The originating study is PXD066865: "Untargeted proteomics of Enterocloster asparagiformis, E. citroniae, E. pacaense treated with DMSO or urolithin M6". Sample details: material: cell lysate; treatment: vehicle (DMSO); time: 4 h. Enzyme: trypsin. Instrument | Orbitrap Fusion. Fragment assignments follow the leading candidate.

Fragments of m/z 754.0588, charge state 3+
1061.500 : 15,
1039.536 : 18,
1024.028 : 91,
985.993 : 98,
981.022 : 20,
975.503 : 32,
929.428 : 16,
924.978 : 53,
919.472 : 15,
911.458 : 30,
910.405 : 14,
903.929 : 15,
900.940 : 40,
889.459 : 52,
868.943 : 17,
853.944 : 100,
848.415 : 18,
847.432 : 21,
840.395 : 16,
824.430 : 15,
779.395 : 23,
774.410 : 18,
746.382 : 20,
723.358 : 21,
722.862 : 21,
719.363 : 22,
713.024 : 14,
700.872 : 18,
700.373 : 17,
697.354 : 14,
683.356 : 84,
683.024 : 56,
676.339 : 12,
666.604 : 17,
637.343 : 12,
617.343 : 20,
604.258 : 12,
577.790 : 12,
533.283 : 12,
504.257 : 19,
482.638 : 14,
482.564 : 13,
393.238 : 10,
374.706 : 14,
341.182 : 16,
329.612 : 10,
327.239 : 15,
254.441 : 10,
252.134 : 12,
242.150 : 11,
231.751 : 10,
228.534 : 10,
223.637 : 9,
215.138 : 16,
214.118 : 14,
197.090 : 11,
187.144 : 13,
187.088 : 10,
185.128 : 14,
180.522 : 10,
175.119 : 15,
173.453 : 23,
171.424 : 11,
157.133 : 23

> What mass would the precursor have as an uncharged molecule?
Computed: 2259.155 Da. Method: (m/z − 1.00728) × 3.

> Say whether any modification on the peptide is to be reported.
Nope.

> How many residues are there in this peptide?
The peptide has 19 residues.

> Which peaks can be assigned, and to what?
175.119,y1
197.090,b2-NH3
214.118,b2
341.182,internal-PTAA
637.343,y4
683.024,y17^3+
683.356,y17^3+ 13C
697.354,internal-PNDIEK
774.410,y5
853.944,y13^2+
889.459,y14^2+
911.458,y6
924.978,y15^2+
975.503,y16^2+
1024.028,y17^2+

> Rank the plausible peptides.
VNPTAAPNDIEKVHHYLWR, 99%